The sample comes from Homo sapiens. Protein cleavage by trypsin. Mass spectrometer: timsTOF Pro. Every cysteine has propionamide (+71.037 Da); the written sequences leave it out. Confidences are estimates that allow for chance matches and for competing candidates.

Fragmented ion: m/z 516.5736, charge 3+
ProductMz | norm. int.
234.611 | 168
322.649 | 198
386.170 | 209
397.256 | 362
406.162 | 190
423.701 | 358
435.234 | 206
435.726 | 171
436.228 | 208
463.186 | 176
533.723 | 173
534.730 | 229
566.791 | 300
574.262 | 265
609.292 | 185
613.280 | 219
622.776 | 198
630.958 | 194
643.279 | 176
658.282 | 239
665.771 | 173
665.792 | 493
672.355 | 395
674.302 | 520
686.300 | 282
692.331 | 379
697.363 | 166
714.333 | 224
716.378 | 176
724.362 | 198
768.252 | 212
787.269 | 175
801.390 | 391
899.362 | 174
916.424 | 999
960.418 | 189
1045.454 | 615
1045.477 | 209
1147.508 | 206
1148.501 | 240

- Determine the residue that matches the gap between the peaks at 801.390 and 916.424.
  Between the peaks lies a gap of 115.034, matching aspartate (D), for which the residue mass is 115.027.

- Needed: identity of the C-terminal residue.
  Lysine, i.e. K.

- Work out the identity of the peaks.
  y3 at 397.256, y5 at 672.355, y6 at 801.390, y7 at 916.424, y8 at 1045.454, y11++ at 674.302, y11-NH3++ at 665.792

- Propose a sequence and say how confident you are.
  {"SLSNTEDECTHLK": "99%"}

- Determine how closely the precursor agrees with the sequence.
  The mass error is +3.6 ppm, as the calculated m/z is 516.5717.

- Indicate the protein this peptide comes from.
  Sarcolemmal membrane-associated protein (SLMAP, Q14BN4), residues 278 to 290.